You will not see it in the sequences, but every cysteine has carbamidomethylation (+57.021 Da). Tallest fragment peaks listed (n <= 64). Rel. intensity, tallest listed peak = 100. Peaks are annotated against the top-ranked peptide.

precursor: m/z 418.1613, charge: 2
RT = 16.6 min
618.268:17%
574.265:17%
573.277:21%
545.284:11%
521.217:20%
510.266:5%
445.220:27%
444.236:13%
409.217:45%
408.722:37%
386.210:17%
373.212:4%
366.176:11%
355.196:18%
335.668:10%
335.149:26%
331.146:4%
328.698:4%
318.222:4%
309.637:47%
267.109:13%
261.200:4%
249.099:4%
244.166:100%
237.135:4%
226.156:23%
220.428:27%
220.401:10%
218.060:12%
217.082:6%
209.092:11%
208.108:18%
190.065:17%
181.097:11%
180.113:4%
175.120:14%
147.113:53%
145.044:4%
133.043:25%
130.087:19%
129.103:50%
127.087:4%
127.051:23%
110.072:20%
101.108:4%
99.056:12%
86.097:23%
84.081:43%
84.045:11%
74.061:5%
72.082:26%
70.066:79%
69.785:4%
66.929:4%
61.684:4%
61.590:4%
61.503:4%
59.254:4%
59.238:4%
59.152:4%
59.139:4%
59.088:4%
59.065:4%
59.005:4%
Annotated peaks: 175.120 -> y1, 335.149 -> y2, 521.217 -> y4, 618.268 -> y5, 309.637 -> y5^2+, 218.060 -> b2, 133.043 -> a1, 190.065 -> a2, 70.066 -> P immonium, 84.045 -> E-18 immonium
Match: CGPGECR
Estimated confidence: 95%
Modified residues: only the fixed ones
Calculated mass: 834.3113 Da
Precursor mass error: -3.8 ppm
Intensity explained: 25%
Backbone bonds with an ion: 4 of 6
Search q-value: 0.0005
From protein: Cofilin/actin-depolymerizing factor homolog (tsr, P45594)
Protein positions: 59-65
Observed mass: 834.308 Da

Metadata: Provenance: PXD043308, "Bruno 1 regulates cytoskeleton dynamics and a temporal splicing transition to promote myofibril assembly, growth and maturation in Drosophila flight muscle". The sample is from Drosophila melanogaster. Sample conditions: material: flight muscle. The enzyme used for digestion was trypsin. Setup: Q Exactive HF, HCD.